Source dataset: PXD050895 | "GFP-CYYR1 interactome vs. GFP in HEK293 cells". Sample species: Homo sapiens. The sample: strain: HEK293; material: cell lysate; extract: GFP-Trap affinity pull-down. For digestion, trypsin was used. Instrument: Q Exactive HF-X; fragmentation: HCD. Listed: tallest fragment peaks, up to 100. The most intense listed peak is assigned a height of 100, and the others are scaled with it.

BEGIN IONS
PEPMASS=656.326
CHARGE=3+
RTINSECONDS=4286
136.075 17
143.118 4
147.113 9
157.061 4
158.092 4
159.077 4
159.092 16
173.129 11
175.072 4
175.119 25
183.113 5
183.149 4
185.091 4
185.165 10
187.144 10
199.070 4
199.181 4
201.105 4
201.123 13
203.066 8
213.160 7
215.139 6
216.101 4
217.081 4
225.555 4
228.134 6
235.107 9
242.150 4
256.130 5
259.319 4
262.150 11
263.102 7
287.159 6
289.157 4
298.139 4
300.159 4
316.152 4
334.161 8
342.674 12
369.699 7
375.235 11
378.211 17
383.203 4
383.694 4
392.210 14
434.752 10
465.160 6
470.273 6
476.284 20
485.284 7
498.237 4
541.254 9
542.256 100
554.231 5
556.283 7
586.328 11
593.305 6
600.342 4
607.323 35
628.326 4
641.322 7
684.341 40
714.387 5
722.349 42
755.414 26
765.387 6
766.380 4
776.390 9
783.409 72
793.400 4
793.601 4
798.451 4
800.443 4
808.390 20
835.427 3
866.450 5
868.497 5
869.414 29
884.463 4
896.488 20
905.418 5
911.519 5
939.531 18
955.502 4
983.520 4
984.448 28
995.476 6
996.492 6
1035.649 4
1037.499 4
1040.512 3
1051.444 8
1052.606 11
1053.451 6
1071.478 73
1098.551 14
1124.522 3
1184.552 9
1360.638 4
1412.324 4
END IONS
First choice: GGGDRLQVISDFDMTLSR 99%
PTMs: none | Formula: C82H135N25O29S | Calculated monoisotopic mass: 1965.9578 Da | Protein: 7-methylguanosine phosphate-specific 5'-nucleotidase (NT5C3B, Q969T7) | Residues: 31-48 | Protein's organism: Homo sapiens | Stretches of unproven order: G1-L6
Ions assigned: 158.092 (y_1-17), 173.129 (internal IS-28), 175.072 (internal SD-28), 175.119 (y_1), 183.113 (internal IS-18), 185.165 (internal VI-28), 187.144 (internal TL-28), 201.123 (internal IS), 203.066 (internal SD), 213.160 (internal VI), 215.139 (internal TL), 228.134 (internal QV), 235.107 (internal DF-28), 242.150 (internal LQ), 262.150 (y_2), 263.102 (internal DF), 298.139 (internal ISD-18), 316.152 (internal ISD), 334.161 (b_7-17^2), 342.674 (b_7^2), 375.235 (y_3), 383.203 (b_8-18^2), 383.694 (b_8-17^2), 392.210 (b_8^2), 465.160 (internal SDFD), 476.284 (y_4), 556.283 (b_6), 607.323 (y_5), 684.341 (b_7), 722.349 (y_6), 755.414 (a_8), 765.387 (b_8-18), 766.380 (b_8-17), 783.409 (b_8), 868.497 (a_9), 869.414 (y_7), 896.488 (b_9), 983.520 (b_10), 984.448 (y_8), 1053.451 (y_9-18), 1071.478 (y_9), 1098.551 (b_11), 1184.552 (y_10), 1360.638 (b_13)